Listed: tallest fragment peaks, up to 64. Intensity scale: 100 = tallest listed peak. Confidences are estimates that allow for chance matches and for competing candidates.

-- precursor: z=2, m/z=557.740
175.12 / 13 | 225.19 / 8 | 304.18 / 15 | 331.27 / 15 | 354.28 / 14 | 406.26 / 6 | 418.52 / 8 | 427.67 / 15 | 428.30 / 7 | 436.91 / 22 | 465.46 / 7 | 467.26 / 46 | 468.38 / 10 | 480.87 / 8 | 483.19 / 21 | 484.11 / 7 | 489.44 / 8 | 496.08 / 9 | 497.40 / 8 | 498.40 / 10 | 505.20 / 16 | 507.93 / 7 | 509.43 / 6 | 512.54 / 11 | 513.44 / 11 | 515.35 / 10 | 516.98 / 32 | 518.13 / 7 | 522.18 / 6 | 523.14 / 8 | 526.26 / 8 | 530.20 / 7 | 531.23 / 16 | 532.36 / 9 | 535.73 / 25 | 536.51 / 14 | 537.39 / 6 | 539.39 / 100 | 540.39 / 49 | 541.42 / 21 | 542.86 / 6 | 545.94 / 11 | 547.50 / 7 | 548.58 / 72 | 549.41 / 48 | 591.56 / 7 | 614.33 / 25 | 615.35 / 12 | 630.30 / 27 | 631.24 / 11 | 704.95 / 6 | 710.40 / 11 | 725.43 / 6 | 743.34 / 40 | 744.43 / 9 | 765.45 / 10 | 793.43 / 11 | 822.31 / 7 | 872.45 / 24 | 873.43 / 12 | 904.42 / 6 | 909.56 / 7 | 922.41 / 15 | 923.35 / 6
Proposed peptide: ELEEM(ox)YER
Chance of being right: 99%
Formula: C46H71N11O19S
Theoretical neutral mass: 1113.4648 Da
Bond coverage: 6 of 7
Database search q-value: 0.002
Source protein: Phosphate butyryltransferase (ptb, Q18CK4)
Protein positions: 194-201
Observed mass: 1113.465 Da
Peak identities:
- y1, 175.12
- b2-H2O, 225.19
- y2, 304.18
- b3-H2O, 354.28
- y6++, 436.91
- y3, 467.26
- y3 isotope, 468.38
- b4-H2O, 483.19
- b4-H2O isotope, 484.11
- parent-H2O++, 548.58
- y4, 614.33
- y4 isotope, 615.35
- b5-H2O, 630.30
- b5-H2O isotope, 631.24
- y5-H2O, 725.43
- y5, 743.34
- y5 isotope, 744.43
- b6-H2O, 793.43
- y6, 872.45
- y6 isotope, 873.43
- b7-H2O, 922.41
- b7-H2O isotope, 923.35

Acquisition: The sample was obtained from Clostridioides difficile 050-P50-2011. Experimental condition: material: cells (cytoplasmic proteome); genotype: wild type; treatment: high iron; dose: 15 µM iron; time: exponential growth phase; medium: Clostridium difficile minimal medium (CDMM). The proteins were cleaved with trypsin. Acquisition: CID on LTQ Orbitrap Elite. Fragments were measured at unit resolution, so match them within 0.5 m/z.